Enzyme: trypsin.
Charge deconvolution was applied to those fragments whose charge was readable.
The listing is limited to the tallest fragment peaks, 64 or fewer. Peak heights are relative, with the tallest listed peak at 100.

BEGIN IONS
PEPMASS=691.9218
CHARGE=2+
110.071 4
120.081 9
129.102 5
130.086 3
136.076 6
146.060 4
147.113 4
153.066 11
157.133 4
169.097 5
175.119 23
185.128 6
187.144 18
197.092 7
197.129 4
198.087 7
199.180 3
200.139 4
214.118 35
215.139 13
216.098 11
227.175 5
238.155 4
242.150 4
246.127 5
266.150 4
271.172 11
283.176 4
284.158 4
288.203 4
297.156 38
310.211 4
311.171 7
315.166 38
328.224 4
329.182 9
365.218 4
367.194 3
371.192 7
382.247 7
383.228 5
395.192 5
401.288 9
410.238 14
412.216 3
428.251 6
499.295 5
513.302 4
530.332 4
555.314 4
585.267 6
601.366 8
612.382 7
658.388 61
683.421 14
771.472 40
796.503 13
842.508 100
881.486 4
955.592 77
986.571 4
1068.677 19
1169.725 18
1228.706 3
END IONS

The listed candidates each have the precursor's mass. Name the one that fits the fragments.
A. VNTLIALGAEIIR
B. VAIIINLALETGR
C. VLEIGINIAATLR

A. Matched b and y ions by option: 14 for A, 2 for B and 2 for C.

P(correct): 99%
Fragment ions: 175.12 y1; 288.20 y2; 401.29 y3; 530.33 y4; 601.37 y5; 658.39 y6; 771.47 y7; 842.51 y8; 955.59 y9; 1068.68 y10; 1169.73 y11; 214.12 b2; 315.17 b3; 428.25 b4; 513.30 y4-NH3; 197.09 b2-NH3; 297.16 b3-H2O; 410.24 b4-H2O; 157.13 internal-IA-CO; 185.13 internal-IA; 187.14 internal-TL-CO; 197.13 internal-TL-H2O; 198.09 internal-NT-H2O; 199.18 internal-LI-CO; 215.14 internal-TL; 216.10 internal-NT; 227.18 internal-LI; 242.15 internal-ALG; 310.21 internal-TLI-H2O; 311.17 internal-NTL-H2O; 328.22 internal-TLI; 329.18 internal-NTL; 371.19 internal-LGAE